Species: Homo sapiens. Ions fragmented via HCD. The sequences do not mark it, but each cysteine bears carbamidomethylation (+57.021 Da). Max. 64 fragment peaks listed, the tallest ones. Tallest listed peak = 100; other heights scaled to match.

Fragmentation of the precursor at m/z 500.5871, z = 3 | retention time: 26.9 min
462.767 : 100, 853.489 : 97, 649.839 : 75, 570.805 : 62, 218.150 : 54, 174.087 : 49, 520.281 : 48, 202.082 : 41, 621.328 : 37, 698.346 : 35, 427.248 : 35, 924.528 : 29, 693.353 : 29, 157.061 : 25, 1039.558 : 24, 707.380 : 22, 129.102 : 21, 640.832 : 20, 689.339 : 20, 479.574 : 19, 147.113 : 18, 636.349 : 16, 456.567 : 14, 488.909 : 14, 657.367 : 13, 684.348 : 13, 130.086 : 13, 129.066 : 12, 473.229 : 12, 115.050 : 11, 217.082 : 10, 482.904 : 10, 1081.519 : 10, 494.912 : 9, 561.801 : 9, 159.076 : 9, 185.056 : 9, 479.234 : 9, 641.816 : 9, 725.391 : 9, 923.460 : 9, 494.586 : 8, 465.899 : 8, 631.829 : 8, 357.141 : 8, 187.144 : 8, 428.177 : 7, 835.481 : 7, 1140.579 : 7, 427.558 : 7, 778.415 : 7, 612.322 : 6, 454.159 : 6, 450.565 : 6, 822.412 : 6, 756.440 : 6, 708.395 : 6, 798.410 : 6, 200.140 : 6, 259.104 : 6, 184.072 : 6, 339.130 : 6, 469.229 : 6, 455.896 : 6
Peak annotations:
* 147.11 = y1 +K
* 218.15 = y2 +A
* 657.37 = y6
* 756.44 = y7 +V
* 853.49 = y8 +P
* 427.25 = y8++
* 924.53 = y9 +A
* 462.77 = y9++
* 1039.56 = y10 +D
* 520.28 = y10++
* 570.81 = y11++ +T
* 621.33 = y12++ +T
* 649.84 = y13++ +G
* 693.35 = y14++ +S
* 202.08 = b2 +NS
* 259.10 = b3 +G
* 129.10 = y1-H2O
* 130.09 = y1-NH3
* 200.14 = y2-H2O
* 835.48 = y8-H2O
* 561.80 = y11-H2O++
* 612.32 = y12-H2O++
* 640.83 = y13-H2O++
* 684.35 = y14-H2O++
* 184.07 = b2-H2O
* 185.06 = b2-NH3
* 174.09 = a2
* 494.59 = precursor-H2O+++
* 494.91 = precursor-NH3+++
* 159.08 = int GT
* 217.08 = int TD
* 636.35 = int PVRPGE
Peptide candidates:
* NSGTTDAPVRPGEAK, 0.99
Modifications: none
Precursor mass error: +1.3 ppm
Measured neutral mass: 1498.739 Da
Order taken from the database: R10-E13